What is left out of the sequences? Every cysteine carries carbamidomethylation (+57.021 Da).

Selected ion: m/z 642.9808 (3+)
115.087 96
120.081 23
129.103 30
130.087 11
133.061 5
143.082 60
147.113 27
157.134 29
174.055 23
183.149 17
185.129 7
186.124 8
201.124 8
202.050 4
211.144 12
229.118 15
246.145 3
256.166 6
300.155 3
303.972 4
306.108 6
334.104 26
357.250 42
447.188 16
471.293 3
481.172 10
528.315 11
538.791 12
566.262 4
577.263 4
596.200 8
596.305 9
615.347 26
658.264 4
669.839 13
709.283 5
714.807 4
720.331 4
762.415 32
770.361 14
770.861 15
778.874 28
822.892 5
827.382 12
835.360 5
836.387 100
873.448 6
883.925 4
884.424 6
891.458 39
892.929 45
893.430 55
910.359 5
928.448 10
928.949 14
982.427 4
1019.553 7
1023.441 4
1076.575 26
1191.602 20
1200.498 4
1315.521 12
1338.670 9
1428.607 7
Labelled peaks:
* 147.113 = y1 +K
* 357.250 = y3 +PI
* 471.293 = y4 +N
* 528.315 = y5 +G
* 615.347 = y6 +S
* 762.415 = y7 +F
* 891.458 = y8 +E
* 1019.553 = y9 +K
* 1076.575 = y10 +G
* 538.791 = y10(2+)
* 1191.602 = y11 +D
* 596.305 = y11(2+)
* 1338.670 = y12 +F
* 669.839 = y12(2+)
* 778.874 = y13(2+) +W[Dioxidation]
* 836.387 = y14(2+) +D
* 892.929 = y15(2+) +I
* 928.448 = y16(2+) +A
* 143.082 = b2 +AA
* 256.166 = b3 +I
* 129.103 = y1-H2O
* 130.087 = y1-NH3
* 873.448 = y8-H2O
* 770.361 = y13-NH3(2+)
* 827.382 = y14-H2O(2+)
* 883.925 = y15-H2O(2+)
* 884.424 = y15-NH3(2+)
* 115.087 = a2
* 157.134 = internal-AI-CO
* 183.149 = internal-PI-CO
* 185.129 = internal-AI
* 186.124 = internal-GK
* 201.124 = internal-ID-CO
* 211.144 = internal-PI
* 229.118 = internal-ID
* 300.155 = internal-AID
* 306.108 = internal-DW[Dioxidation]-CO
* 334.104 = internal-DW[Dioxidation]
* 447.188 = internal-IDW[Dioxidation]
* 481.172 = internal-DW[Dioxidation]F
* 596.200 = internal-DW[Dioxidation]FD
* 120.081 = immonium F
* 770.861 = y13-NH3(2+) iso1
* 893.430 = y15(2+) iso1
* 928.949 = y16(2+) iso1
Suggested sequence: AAIDW[Dioxidation]FDGKEFSGNPIK - 90%
Monoisotopic mass: 1925.9159 Da
Precursor error: +2.4 ppm
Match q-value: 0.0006
Precursor neutral mass: 1925.921 Da

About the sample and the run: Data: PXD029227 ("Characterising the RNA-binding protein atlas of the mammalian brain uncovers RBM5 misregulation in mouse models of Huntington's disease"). This one is from Mus musculus. Experimental condition: material: brain hemisphere dissociated cells; genotype: wild type (R6/2 littermate); treatment: UV cross-linked (254 nm); extract: oligo(dT) pull-down of RNA-bound peptides; method: Q Exactive HF, C18 nanoLC, DDA. Protein digestion was performed with trypsin. Fragmentation mode: HCD.